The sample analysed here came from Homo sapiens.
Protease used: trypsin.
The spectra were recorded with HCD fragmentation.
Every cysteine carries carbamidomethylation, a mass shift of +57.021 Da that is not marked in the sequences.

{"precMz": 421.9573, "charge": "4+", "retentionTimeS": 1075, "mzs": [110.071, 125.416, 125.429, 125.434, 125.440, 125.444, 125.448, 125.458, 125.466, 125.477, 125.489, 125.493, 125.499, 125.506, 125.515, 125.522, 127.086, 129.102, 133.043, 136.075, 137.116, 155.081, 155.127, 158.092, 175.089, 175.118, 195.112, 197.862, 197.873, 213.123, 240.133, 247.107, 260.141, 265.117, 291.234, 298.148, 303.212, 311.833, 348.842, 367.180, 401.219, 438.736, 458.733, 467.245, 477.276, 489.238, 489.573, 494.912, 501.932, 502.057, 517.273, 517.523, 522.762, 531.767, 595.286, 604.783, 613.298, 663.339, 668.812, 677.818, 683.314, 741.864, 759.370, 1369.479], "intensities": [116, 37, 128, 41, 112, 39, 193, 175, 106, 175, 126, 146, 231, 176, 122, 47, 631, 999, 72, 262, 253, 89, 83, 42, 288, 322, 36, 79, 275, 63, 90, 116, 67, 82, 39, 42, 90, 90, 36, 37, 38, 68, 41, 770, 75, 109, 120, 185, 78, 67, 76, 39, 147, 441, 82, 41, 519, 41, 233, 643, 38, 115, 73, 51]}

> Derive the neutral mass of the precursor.
1683.800 Da, which is the difference m/z − 1.00728 multiplied by 4.

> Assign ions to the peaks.
  175.12 y1+
  303.21 y2+
  477.28 y4+
  663.34 y6+
  438.74 y8++
  467.25 y9++
  311.83 y9+++
  531.77 y10++
  613.30 y11++
  677.82 y12++
  741.86 y13++
  494.91 y13+++
  158.09 y1-NH3+
  401.22 y7-H2O++
  458.73 y9-NH3++
  522.76 y10-H2O++
  668.81 y12-H2O++
  175.09 a2+
  260.14 internal-MK
  136.08 imm(Y)

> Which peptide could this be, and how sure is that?
  AMKEYEGGRGESSKR (secure)

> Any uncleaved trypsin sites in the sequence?
3, located after K3, R9 and K14.

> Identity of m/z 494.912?
Ion y13+++ is the peak at m/z 494.912: the last 13 residues (KEYEGGRGESSKR), charge 3+.

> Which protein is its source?
FACT complex subunit SSRP1 (SSRP1, Q08945), residues 610 to 624.

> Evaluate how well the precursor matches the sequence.
The calculated m/z equals 421.9572; accordingly, the error equals +0.1 ppm.